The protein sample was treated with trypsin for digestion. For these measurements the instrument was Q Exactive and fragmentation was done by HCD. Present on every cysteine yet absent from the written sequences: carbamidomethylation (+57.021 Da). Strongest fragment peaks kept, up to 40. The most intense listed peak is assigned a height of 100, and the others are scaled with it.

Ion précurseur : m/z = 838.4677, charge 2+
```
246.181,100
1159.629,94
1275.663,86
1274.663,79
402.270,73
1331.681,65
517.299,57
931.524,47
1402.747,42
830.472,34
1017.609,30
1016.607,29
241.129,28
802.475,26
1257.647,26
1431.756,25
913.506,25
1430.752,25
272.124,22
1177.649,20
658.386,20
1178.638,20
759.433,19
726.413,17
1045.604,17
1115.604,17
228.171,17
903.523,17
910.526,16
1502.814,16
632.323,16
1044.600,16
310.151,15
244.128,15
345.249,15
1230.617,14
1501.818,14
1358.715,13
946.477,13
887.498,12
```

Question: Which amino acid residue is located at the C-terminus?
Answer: Lysine, i.e. K.

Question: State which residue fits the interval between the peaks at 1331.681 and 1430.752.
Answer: The match is valine (V): gap 99.071, residue mass 99.068.

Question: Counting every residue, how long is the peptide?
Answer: It contains 16 residues.

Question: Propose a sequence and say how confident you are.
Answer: TRTVSLTATIDN(deam)GVVK
Probability: 99%
Runners-up: none

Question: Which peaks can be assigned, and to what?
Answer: 228.171 = y2-H2O+, 241.129 = b2-NH3+, 246.181 = y2+, 272.124 = internal N(deam)GV, 345.249 = y3+, 402.270 = y4+, 517.299 = y5+, 632.323 = y6+, 658.386 = b6+, 759.433 = b7+, 802.475 = a8+, 830.472 = b8+, 903.523 = a9+, 913.506 = b9-H2O+, 931.524 = b9+, 1016.607 = a10+, 1017.609 = a10+ M+1, 1044.600 = b10+, 1045.604 = b10+ M+1, 1159.629 = b11+, 1257.647 = b12-NH3+, 1274.663 = b12+, 1275.663 = b12+ M+1, 1331.681 = b13+, 1402.747 = a14+, 1430.752 = b14+, 1431.756 = b14+ M+1